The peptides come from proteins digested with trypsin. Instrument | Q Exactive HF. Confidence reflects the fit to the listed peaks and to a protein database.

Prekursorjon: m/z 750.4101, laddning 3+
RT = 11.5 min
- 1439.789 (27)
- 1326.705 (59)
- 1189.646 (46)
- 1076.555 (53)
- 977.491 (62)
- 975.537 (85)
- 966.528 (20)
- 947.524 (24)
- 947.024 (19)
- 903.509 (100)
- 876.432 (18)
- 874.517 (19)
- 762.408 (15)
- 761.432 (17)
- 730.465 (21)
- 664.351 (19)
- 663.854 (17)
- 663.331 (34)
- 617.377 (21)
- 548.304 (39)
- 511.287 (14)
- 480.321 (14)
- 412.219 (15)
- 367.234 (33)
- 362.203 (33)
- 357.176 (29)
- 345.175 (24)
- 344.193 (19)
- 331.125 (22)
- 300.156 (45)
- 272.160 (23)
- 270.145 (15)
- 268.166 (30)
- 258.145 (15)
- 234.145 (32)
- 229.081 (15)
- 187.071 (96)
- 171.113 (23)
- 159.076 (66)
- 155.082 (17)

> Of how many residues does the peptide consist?
22 residues in total.

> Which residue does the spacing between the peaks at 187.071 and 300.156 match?
Difference 113.085, in line with leucine or isoleucine (L/I) (residue mass 113.084).

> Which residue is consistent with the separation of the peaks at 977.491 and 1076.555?
gap=99.064; residue=valine (V); residue mass=99.068

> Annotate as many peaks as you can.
{"y2": 234.145, "y3": 362.203, "y5": 548.304, "y6": 663.331, "y9": 977.491, "y10": 1076.555, "y11": 1189.646, "y12": 1326.705, "y12 2+": 663.854, "y13": 1439.789, "y17 2+": 903.509, "y18 2+": 947.024, "y19 2+": 975.537, "b2": 187.071, "b3": 300.156, "b4": 357.176, "y3-H2O": 344.193, "y3-NH3": 345.175, "y19-H2O 2+": 966.528, "a2": 159.076, "a3": 272.160, "PG internal": 155.082, "IG internal": 171.113, "IGS internal": 258.145, "PGI internal": 268.166, "PGIV internal": 367.234, "PGIVL internal": 480.321, "PGIVLH internal": 617.377, "y12 2+ M+1": 664.351, "y18 2+ M+1": 947.524}

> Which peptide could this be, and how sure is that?
DAIGSPGIVLHLVTNVDSVQSK (confident)

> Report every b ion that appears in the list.
b2, b3 and b4.

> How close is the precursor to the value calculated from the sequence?
A theoretical m/z of 750.4094 puts the error at +1.0 ppm.